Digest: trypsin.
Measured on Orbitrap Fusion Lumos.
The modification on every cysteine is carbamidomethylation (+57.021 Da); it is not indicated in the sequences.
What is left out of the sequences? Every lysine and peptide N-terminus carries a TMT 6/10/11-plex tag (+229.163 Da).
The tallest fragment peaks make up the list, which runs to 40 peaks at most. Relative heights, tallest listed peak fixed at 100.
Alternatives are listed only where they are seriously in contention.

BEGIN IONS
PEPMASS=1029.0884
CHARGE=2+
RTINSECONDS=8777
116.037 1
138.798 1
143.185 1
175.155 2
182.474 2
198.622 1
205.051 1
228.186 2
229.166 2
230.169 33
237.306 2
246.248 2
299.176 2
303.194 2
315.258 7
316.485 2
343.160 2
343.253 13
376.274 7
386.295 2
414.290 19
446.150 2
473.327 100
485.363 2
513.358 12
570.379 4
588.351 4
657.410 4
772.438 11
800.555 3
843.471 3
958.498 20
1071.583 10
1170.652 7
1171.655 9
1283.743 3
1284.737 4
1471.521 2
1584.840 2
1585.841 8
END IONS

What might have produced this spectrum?
IAVGSDADIVIWDPK
Probability correct: 99%

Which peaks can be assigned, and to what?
{"230.169": "intact tag", "315.258": "a1+", "343.253": "b1+", "376.274": "y1+", "386.295": "a2+", "414.290": "b2+", "473.327": "y2+", "485.363": "a3+", "513.358": "b3+", "570.379": "b4+", "588.351": "y3+", "657.410": "b5+", "772.438": "b6+", "843.471": "b7+", "958.498": "b8+", "1071.583": "b9+", "1170.652": "b10+", "1171.655": "b10+ 13C", "1283.743": "b11+", "1284.737": "b11+ 13C", "1584.840": "b13+"}

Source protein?
Dihydropyrimidinase (DPYS, I4DDA6), residues 395 to 409.